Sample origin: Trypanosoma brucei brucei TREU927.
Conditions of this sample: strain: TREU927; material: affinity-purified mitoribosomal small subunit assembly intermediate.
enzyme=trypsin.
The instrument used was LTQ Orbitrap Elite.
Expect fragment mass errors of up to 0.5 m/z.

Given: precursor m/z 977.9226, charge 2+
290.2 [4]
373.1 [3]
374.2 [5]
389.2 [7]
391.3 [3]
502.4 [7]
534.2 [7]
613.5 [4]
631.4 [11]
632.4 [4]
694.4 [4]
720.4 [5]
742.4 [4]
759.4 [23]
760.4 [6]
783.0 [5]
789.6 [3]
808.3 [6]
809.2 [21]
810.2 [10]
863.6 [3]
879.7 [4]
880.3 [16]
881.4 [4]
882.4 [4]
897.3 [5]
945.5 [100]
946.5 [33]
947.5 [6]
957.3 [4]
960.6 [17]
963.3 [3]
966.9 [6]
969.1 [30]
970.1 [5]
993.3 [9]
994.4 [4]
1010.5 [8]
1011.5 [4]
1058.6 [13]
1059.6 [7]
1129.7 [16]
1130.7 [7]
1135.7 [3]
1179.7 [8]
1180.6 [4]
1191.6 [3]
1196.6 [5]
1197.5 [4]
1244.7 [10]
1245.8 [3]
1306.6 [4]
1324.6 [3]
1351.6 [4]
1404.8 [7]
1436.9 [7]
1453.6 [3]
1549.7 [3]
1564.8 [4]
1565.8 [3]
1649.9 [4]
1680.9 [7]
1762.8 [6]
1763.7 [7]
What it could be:
- QFDC[+57.0215]C[+57.0215]DAIWQELVDR: high, 99%
Mods: carbamidomethylation on C4 and carbamidomethylation on C5
Elemental formula: C83H123N23O28S2
Calculated monoisotopic mass: 1953.8349 Da
Error: -2.2 ppm
Explained intensity: 81%
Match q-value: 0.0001
Protein match: Pentacotripeptide-repeat region of PRORP domain-containing protein (Tb03.5L5.360, Q580V1)
Location: 293-307
Taxon: Trypanosoma brucei
Observed mass: 1953.831 Da
Stretches of unproven order: Q1-D3, D14-R15
Fragment matches:
m/z 290.2: y2
m/z 373.1: b3-H2O
m/z 374.2: b3-NH3
m/z 389.2: y3
m/z 391.3: b3
m/z 502.4: y4
m/z 534.2: b4-NH3
m/z 613.5: y5-H2O
m/z 631.4: y5
m/z 632.4: y5 isotope
m/z 694.4: b5-NH3
m/z 742.4: y6-NH3
m/z 759.4: y6
m/z 760.4: y6 isotope
m/z 783.0: y12^2+
m/z 808.3: b6-H2O
m/z 809.2: b6-NH3
m/z 810.2: b6-NH3 isotope
m/z 880.3: b7-NH3
m/z 881.4: b7-NH3 isotope
m/z 897.3: b7
m/z 945.5: y7
m/z 946.5: y7 isotope
m/z 969.1: prec-H2O^2+
m/z 993.3: b8-NH3
m/z 994.4: b8-NH3 isotope
m/z 1010.5: b8
m/z 1011.5: b8 isotope
m/z 1058.6: y8
m/z 1059.6: y8 isotope
m/z 1129.7: y9
m/z 1130.7: y9 isotope
m/z 1196.6: b9
m/z 1197.5: b9 isotope
m/z 1244.7: y10
m/z 1245.8: y10 isotope
m/z 1306.6: b10-H2O
m/z 1324.6: b10
m/z 1404.8: y11
m/z 1453.6: b11
m/z 1549.7: b12-NH3
m/z 1564.8: y12
m/z 1565.8: y12 isotope
m/z 1762.8: b14-H2O